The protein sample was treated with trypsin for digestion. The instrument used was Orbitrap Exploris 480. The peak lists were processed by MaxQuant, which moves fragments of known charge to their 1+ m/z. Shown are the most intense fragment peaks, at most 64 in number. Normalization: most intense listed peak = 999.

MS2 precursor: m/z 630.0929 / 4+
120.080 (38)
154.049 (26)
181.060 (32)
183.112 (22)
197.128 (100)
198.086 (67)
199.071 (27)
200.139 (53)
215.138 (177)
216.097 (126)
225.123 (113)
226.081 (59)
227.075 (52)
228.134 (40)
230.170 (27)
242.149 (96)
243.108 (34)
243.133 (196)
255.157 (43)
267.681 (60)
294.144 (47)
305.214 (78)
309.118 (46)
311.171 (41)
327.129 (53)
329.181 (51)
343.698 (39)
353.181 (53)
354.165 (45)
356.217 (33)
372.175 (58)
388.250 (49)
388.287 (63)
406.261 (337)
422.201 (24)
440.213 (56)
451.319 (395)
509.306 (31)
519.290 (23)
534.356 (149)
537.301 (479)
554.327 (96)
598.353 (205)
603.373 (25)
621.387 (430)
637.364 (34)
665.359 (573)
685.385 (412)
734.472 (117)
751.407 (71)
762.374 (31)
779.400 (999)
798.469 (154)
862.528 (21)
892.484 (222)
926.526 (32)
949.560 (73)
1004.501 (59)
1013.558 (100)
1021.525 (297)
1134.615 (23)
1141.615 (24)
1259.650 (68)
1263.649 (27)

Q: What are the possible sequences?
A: {"(tmtpro)-TMQNLEIELQSQLSM(ox)K(tmtpro)": 0.99}

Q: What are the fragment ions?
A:
ion	m/z
QS-H2O internal	198.086
NL-CO internal	200.139
LE-CO internal	215.138
QS internal	216.097
LE-H2O internal	225.123
NL internal	228.134
LQ internal	242.149
QN internal	243.108
LE internal	243.133
tag ion	305.214
LQS-H2O internal	311.171
LQS internal	329.181
EIE-H2O internal	354.165
LEI internal	356.217
EIE internal	372.175
b1	406.261
y1	451.319
a2	509.306
b2-H2O	519.290
y2-CH4SO	534.356
b2	537.301
y2	598.353
y3-CH4SO	621.387
a3	637.364
b3	665.359
y3	685.385
y4-CH4SO	734.472
a4	751.407
b4-NH3	762.374
b4	779.400
y4	798.469
y5-CH4SO	862.528
b5	892.484
y5	926.526
y6-CH4SO	949.560
b6-NH3	1004.501
y6	1013.558
b6	1021.525
b7	1134.615
y7	1141.615
b8	1263.649